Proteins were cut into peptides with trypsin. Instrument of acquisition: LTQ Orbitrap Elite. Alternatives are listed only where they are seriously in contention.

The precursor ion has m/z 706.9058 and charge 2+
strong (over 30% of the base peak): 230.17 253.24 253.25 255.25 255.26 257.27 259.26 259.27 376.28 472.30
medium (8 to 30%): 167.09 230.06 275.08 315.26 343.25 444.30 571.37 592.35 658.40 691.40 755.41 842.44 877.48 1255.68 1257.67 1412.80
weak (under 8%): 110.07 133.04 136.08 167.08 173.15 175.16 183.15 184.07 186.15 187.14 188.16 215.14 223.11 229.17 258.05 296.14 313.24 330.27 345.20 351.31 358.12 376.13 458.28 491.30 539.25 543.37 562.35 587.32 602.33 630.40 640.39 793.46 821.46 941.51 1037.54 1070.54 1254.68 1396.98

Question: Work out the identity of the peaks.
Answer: 136.08 [immonium Y] | 230.17 [cleaved tag] | 315.26 [a1] | 343.25 [b1] | 376.28 [y1] | 444.30 [a2] | 472.30 [b2] | 491.30 [y2] | 543.37 [a3] | 571.37 [b3] | 592.35 [y3] | 630.40 [a4] | 640.39 [b4-H2O] | 658.40 [b4] | 755.41 [y4] | 793.46 [a5] | 821.46 [b5] | 842.44 [y5] | 941.51 [y6] | 1037.54 [b7] | 1412.80 [p]

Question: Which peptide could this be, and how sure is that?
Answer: [TMT6plex]-LEVSYTDK[TMT6plex]
ID confidence: 99%